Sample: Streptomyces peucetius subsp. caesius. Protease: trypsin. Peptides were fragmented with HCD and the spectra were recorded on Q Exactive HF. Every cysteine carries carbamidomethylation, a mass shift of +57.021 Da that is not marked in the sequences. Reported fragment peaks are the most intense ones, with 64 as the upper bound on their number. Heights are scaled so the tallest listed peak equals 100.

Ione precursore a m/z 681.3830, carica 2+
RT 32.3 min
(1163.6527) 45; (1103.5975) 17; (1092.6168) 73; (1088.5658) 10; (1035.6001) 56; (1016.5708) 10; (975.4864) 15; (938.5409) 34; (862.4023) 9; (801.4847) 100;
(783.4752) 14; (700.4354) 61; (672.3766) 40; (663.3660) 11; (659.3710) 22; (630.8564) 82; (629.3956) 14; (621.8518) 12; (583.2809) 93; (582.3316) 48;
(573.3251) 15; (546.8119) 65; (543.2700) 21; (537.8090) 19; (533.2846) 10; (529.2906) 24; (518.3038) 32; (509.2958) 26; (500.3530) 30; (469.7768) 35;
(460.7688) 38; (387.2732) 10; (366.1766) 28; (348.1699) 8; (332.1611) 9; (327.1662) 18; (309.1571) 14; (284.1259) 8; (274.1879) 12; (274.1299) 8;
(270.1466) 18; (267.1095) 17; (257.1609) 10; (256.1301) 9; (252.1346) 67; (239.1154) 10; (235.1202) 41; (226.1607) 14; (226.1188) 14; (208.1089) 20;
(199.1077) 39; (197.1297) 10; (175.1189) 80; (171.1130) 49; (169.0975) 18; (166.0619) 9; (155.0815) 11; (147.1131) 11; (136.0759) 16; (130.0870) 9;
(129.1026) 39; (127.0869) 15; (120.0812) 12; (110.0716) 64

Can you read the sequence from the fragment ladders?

The precursor m/z of 681.3830 at charge 2+ translates to a neutral mass of 1360.751 Da.

The y-ion series, read from the C-terminus, with a start of 19.018 (water plus a proton):
y1 175.1189: +156.1011 = R
y2 274.1879: +99.0690 = V
y3 387.2732: +113.0853 = L/I
y4 500.3530: +113.0798 = L/I
y5 629.3956: +129.0426 = E
y6 700.4354: +71.0398 = A
y7 801.4847: +101.0493 = T
y8 938.5409: +137.0562 = H
y9 1035.6001: +97.0592 = P
y10 1092.6168: +57.0167 = G
y11 1163.6527: +71.0359 = A
Subtract the last y ion from the whole peptide (MH+): 198.11 = maybe P + T; order not shown

In the b series, reading runs from the N-terminus and begins at a proton (1.007):
b2 199.1077: +198.1004 = maybe P + T; order not shown
b3 270.1466: +71.0389 = A
b4 327.1662: +57.0196 = G
b? 862.4023: +535.2361 = a stretch of undetermined residues
b? 975.4864: +113.0841 = L/I
b? 1088.5658: +113.0794 = L/I
What remains between the final b ion and the whole peptide (MH+, less water)? 255.18 = maybe R + V; order not shown

So far the sequence reads (198.1004 Da)AGPHTAELLVR, with masses in place of the unread parts. Read L as L or I.

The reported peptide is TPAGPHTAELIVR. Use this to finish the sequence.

TP accounts for the 198.1004 gap (calc. 198.100).
Peptide mass: 1360.746 Da (calculated).

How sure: almost certain
Interpreted peaks: {"y1": 175.12, "y2": 274.19, "y3": 387.27, "y4": 500.35, "y5": 629.40, "y6": 700.44, "y7": 801.48, "y8": 938.54, "y8^2": 469.78, "y9": 1035.60, "y9^2": 518.30, "y10": 1092.62, "y10^2": 546.81, "y11": 1163.65, "y11^2": 582.33, "y12^2": 630.86, "b2": 199.11, "b3": 270.15, "b4": 327.17, "b9": 862.40, "b10": 975.49, "b11": 1088.57, "y2-17": 257.16, "y7-18": 783.48, "y8-18^2": 460.77, "y9-18^2": 509.30, "y10-18^2": 537.81, "y11-18^2": 573.33, "y12-18^2": 621.85, "b3-18": 252.13, "b4-18": 309.16, "b6-18": 543.27, "a2": 171.11, "precursor-18^2": 672.38, "int(GP-28)": 127.09, "int(GP)": 155.08, "int(PA)": 169.10, "int(PAG)": 226.12, "int(PH)": 235.12, "int(HT)": 239.12, "immonium H": 110.07}